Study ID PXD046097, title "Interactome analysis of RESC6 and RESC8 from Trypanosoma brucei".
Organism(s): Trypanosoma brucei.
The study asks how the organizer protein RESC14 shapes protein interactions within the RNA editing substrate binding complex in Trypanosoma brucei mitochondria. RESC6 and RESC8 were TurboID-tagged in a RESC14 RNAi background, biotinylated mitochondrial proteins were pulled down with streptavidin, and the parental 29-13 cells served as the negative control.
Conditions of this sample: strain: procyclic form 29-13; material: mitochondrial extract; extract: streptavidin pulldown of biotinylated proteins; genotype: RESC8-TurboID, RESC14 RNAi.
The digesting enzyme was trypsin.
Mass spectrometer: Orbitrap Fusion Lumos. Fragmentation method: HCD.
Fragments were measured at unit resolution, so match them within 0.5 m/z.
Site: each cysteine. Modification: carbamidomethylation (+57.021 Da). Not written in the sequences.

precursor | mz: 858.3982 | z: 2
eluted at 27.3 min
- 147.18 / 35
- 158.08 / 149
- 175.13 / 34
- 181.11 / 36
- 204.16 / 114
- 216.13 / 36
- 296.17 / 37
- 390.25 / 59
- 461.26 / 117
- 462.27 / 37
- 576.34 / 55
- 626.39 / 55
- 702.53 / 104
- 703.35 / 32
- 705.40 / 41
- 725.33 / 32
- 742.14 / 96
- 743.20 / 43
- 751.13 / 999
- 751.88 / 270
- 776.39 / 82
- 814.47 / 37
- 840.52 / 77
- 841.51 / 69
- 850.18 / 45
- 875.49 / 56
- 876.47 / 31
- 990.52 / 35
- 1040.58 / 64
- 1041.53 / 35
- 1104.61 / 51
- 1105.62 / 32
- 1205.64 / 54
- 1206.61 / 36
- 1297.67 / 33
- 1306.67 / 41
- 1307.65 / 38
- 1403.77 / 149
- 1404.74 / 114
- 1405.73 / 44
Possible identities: {"GGTPPTTNDVAEDAGEGK": 0.99}
Mods: none; Theoretical neutral mass: 1714.7646 Da; Mass error: +10.1 ppm; Matched intensity: 70%; Cleavages seen: 14 of 17; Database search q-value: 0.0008; Protein match: RanBP2-type domain-containing protein (Tb10.70.1120, Q38B22); Taxon: Trypanosoma brucei; Neutral mass: 1714.782 Da; Stretches of unproven order: G1-T3, G15-E16
Peak assignments: y1+ (147.18) | y2+ (204.16) | b3+ (216.13) | b4-NH3+ (296.17) | y4+ (390.25) | y5+ (461.26) | y5+ isotope (462.27) | y6+ (576.34) | y14++ (702.53) | y7+ (705.40) | y15-H2O++ (742.14) | y15++ (751.13) | y8+ (776.39) | y9+ (875.49) | y9+ isotope (876.47) | y10+ (990.52) | y11+ (1104.61) | y11+ isotope (1105.62) | y12+ (1205.64) | y12+ isotope (1206.61) | y13+ (1306.67) | y13+ isotope (1307.65) | y14+ (1403.77) | y14+ isotope (1404.74)